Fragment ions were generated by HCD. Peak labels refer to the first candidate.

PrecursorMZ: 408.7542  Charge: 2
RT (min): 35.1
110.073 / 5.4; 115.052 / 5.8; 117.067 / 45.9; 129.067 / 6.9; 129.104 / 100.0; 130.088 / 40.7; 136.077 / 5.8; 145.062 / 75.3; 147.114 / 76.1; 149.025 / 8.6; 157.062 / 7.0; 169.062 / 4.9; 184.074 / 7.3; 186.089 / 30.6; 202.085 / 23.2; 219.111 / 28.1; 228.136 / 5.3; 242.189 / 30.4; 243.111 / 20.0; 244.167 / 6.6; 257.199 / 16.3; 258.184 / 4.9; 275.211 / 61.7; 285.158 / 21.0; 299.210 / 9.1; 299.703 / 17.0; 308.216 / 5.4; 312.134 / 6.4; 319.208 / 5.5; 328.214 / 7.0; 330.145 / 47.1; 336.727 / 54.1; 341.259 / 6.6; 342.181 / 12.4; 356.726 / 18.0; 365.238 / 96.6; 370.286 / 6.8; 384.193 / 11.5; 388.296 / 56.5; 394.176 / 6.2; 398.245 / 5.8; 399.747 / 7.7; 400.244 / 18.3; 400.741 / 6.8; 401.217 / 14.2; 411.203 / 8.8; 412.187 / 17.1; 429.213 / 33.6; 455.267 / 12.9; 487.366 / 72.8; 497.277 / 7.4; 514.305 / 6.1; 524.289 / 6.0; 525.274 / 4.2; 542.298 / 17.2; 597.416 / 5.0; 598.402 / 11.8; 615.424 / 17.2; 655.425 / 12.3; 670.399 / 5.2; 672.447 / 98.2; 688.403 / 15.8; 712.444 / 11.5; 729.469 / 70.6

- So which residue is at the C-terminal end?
  K = lysine.

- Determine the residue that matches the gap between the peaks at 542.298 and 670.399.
  The residue matching the gap of 128.101 is lysine (K), residue mass 128.095.

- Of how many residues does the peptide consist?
  It contains 8 residues.

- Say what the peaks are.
  147.114 y1+; 275.211 y2+; 388.296 y3+; 487.366 y4+; 615.424 y5+; 308.216 y5++; 672.447 y6+; 336.727 y6++; 729.469 y7+; 365.238 y7++; 145.062 b2+; 202.085 b3+; 330.145 b4+; 429.213 b5+; 542.298 b6+; 670.399 b7+; 129.104 y1-H2O+; 130.088 y1-NH3+; 257.199 y2-H2O+; 258.184 y2-NH3+; 370.286 y3-H2O+; 598.402 y5-NH3+; 299.703 y5-NH3++; 655.425 y6-NH3+; 328.214 y6-NH3++; 712.444 y7-NH3+; 356.726 y7-NH3++; 184.074 b3-H2O+; 312.134 b4-H2O+; 411.203 b5-H2O+; 412.187 b5-NH3+; 524.289 b6-H2O+; 525.274 b6-NH3+; 117.067 a2+; 401.217 a5+; 514.305 a6+; 399.747 precursor-H2O++; 400.244 precursor-NH3++; 115.052 internal GG; 186.089 internal GQ; 228.136 internal QV; 242.189 internal LK; 243.111 internal GGQ; 285.158 internal GQV; 341.259 internal VLK; 342.181 internal GGQV; 398.245 internal GQVL

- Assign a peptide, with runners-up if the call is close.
  #1 SGGQVLKK (0.99)